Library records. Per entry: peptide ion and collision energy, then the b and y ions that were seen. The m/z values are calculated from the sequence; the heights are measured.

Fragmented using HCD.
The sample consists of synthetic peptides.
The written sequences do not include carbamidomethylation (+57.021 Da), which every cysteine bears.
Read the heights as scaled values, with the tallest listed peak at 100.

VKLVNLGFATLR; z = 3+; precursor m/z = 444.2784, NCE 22
[175.119,3] "y(1)"
[195.129,2] "y(3)^2+"
[228.171,5] "b(2)"
[230.648,8] "y(4)^2+"
[277.687,4] "b(5)^2+"
[288.203,8] "y(2)"
[304.182,19] "y(5)^2+"
[332.692,5] "y(6)^2+"
[334.229,10] "b(6)^2+"
[341.255,2] "b(3)"
[362.739,9] "b(7)^2+"
[389.251,46] "y(3)"
[436.274,2] "b(8)^2+"
[446.256,2] "y(8)^2+"
[460.288,100] "y(4)"
[552.332,2] "y(10)^2+"
[554.366,20] "b(5)"
[607.356,66] "y(5)"
[616.380,9] "y(11)^2+"
[664.378,59] "y(6)"
[667.450,8] "b(6)"
[724.472,33] "b(7)"
[777.462,3] "y(7)"
[871.540,10] "b(8)"
[891.505,2] "y(8)"
[942.577,1] "b(9)"

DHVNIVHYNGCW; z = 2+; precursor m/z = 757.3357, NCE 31
[205.097,7] "y(1)"
[253.093,100] "b(2)"
[352.162,35] "b(3)"
[365.128,11] "y(2)"
[408.212,7] "b(7)^2+"
[422.149,3] "y(3)"
[466.204,17] "b(4)"
[489.743,2] "b(8)^2+"
[536.192,2] "y(4)"
[546.765,6] "b(9)^2+"
[575.275,9] "b(10)^2+"
[579.289,18] "b(5)"
[655.291,6] "b(11)^2+"
[678.357,17] "b(6)"
[699.255,4] "y(5)"
[699.822,4] "y(11)^2+"
[815.416,9] "b(7)"
[836.314,18] "y(6)"
[935.383,6] "y(7)"
[978.479,4] "b(8)"
[1048.467,3] "y(8)"
[1092.522,3] "b(9)"
[1149.544,3] "b(10)"
[1162.510,12] "y(9)"
[1261.578,9] "y(10)"

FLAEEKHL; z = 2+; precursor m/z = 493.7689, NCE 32
[132.102,2] "y(1)"
[261.160,33] "b(2)"
[269.161,56] "y(2)"
[332.197,5] "b(3)"
[363.693,13] "y(6)^2+"
[397.256,10] "y(3)"
[420.235,16] "y(7)^2+"
[461.239,1] "b(4)"
[526.298,13] "y(4)"
[655.341,19] "y(5)"
[726.378,100] "y(6)"
[839.462,15] "y(7)"

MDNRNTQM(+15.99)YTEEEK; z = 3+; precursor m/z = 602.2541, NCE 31
[147.113,34] "y(1)"
[247.075,28] "b(2)"
[276.155,38] "y(2)"
[366.658,27] "b(6)^2+"
[399.679,9] "y(6)^2+"
[405.198,18] "y(3)"
[430.688,22] "b(7)^2+"
[473.197,6] "y(7)^2+"
[504.205,15] "b(8)^2+"
[517.219,10] "b(4)"
[534.241,37] "y(4)"
[631.262,31] "b(5)"
[635.288,79] "y(5)"
[732.309,33] "b(6)"
[779.844,50] "y(12)^2+"
[798.352,100] "y(6)"
[837.357,100] "y(13)^2+"
[860.368,32] "b(7)"
[945.387,70] "y(7)"
[1007.403,15] "b(8)"
[1073.446,5] "y(8)"

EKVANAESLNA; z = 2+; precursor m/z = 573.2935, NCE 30
[204.098,100] "y(2)"
[258.145,12] "b(2)"
[317.182,7] "y(3)"
[357.213,18] "b(3)"
[371.690,6] "b(7)^2+"
[404.214,6] "y(4)"
[415.206,6] "b(8)^2+"
[428.250,17] "b(4)"
[528.770,5] "b(10)^2+"
[542.293,9] "b(5)"
[613.330,16] "b(6)"
[742.373,18] "b(7)"
[829.405,47] "b(8)"
[942.489,43] "b(9)"

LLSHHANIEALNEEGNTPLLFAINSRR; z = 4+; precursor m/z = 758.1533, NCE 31
[175.119,8] "y(1)"
[227.175,9] "b(2)"
[387.206,28] "b(7)^2+"
[443.748,19] "b(8)^2+"
[451.266,2] "b(4)"
[488.788,2] "y(8)^2+"
[508.270,58] "b(9)^2+"
[543.788,87] "b(10)^2+"
[588.325,6] "b(5)"
[593.856,26] "y(10)^2+"
[600.330,10] "b(11)^2+"
[644.380,10] "y(11)^2+"
[645.379,3] "y(5)"
[657.352,11] "b(12)^2+"
[659.362,8] "b(6)"
[672.360,1] "y(18)^3+"
[701.402,12] "y(12)^2+"
[721.873,15] "b(13)^2+"
[729.912,100] "y(13)^2+"
[773.405,24] "b(7)"
[794.434,79] "y(14)^2+"
[833.439,1] "b(23)^3+"
[858.955,51] "y(15)^2+"
[860.449,19] "y(23)^3+"
[886.489,17] "b(8)"
[900.464,3] "b(25)^3+"
[915.977,99] "y(16)^2+"
[922.450,11] "b(17)^2+"
[935.146,2] "y(25)^3+"
[972.518,17] "y(17)^2+"
[1008.037,13] "y(18)^2+"
[1015.532,20] "b(9)"
[1072.558,7] "y(19)^2+"
[1086.569,30] "b(10)"
[1199.653,11] "b(11)"

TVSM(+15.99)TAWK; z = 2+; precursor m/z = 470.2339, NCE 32
[147.113,8] "y(1)"
[201.123,29] "b(2)"
[288.155,1] "b(3)"
[333.192,30] "y(2)"
[370.176,2] "y(6)^2+"
[404.229,9] "y(3)"
[505.277,16] "y(4)"
[652.312,6] "y(5)"
[739.344,100] "y(6)"
[838.413,5] "y(7)"

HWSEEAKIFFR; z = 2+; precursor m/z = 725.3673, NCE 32
[175.119,9] "y(1)"
[322.187,4] "y(2)"
[324.146,60] "b(2)"
[411.178,3] "b(3)"
[469.256,7] "y(3)"
[520.282,1] "y(8)^2+"
[540.220,3] "b(4)"
[563.798,4] "y(9)^2+"
[582.340,8] "y(4)"
[656.838,18] "y(10)^2+"
[669.263,3] "b(5)"
[710.435,6] "y(5)"
[740.300,2] "b(6)"
[781.472,12] "y(6)"
[868.395,2] "b(7)"
[910.515,11] "y(7)"
[981.479,1] "b(8)"
[1039.557,13] "y(8)"
[1126.589,100] "y(9)"
[1128.547,3] "b(9)"
[1312.668,40] "y(10)"

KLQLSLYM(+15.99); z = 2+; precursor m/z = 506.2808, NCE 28
[166.053,100] "y(1)"
[242.186,3] "b(2)"
[329.117,57] "y(2)"
[370.245,9] "b(3)"
[442.201,7] "y(3)"
[483.329,13] "b(4)"
[529.233,10] "y(4)"
[570.361,7] "b(5)"
[642.317,6] "y(5)"
[683.445,33] "b(6)"
[770.375,2] "y(6)"
[846.508,48] "b(7)"

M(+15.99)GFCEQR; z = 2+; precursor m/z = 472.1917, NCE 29
[175.119,43] "y(1)"
[205.064,24] "b(2)"
[296.629,3] "y(4)^2+"
[303.178,37] "y(2)"
[352.133,22] "b(3)"
[370.163,11] "y(5)^2+"
[432.220,36] "y(3)"
[592.251,100] "y(4)"
[739.319,34] "y(5)"
[796.341,47] "y(6)"

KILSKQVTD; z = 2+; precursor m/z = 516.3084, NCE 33
[134.045,10] "y(1)"
[235.092,86] "y(2)"
[242.186,28] "b(2)"
[334.161,3] "y(3)"
[355.270,21] "b(3)"
[399.266,7] "b(7)^2+"
[442.302,14] "b(4)"
[449.790,7] "b(8)^2+"
[462.219,17] "y(4)"
[590.314,28] "y(5)"
[677.346,52] "y(6)"
[698.456,17] "b(6)"
[790.430,100] "y(7)"
[797.524,24] "b(7)"
[903.515,31] "y(8)"

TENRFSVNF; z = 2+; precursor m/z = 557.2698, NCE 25
[166.086,89] "y(1)"
[231.098,18] "b(2)"
[280.129,51] "y(2)"
[368.175,4] "b(6)^2+"
[379.198,4] "y(3)"
[417.709,4] "b(7)^2+"
[474.730,29] "b(8)^2+"
[501.242,12] "b(4)"
[648.310,9] "b(5)"
[735.342,24] "b(6)"
[769.399,2] "y(6)"
[834.410,100] "b(7)"
[883.442,26] "y(7)"
[948.453,45] "b(8)"
[1012.485,3] "y(8)"

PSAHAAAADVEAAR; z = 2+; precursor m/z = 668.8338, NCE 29
[175.119,10] "y(1)"
[185.092,5] "b(2)"
[246.156,3] "y(2)"
[256.129,8] "b(3)"
[317.193,14] "y(3)"
[393.188,47] "b(4)"
[446.220,11] "b(10)^2+"
[464.225,51] "b(5)"
[510.741,2] "b(11)^2+"
[535.262,28] "b(6)"
[541.273,88] "y(11)^2+"
[545.304,34] "y(5)"
[576.791,29] "y(12)^2+"
[581.778,3] "b(13)^2+"
[606.299,17] "b(7)"
[620.307,28] "y(13)^2+"
[660.331,28] "y(6)"
[677.337,6] "b(8)"
[731.368,31] "y(7)"
[792.363,9] "b(9)"
[802.405,49] "y(8)"
[873.442,100] "y(9)"
[891.432,3] "b(10)"
[944.480,98] "y(10)"
[1020.474,4] "b(11)"
[1081.538,12] "y(11)"
[1091.512,2] "b(12)"
[1152.576,3] "y(12)"
[1162.549,2] "b(13)"
[1239.608,3] "y(13)"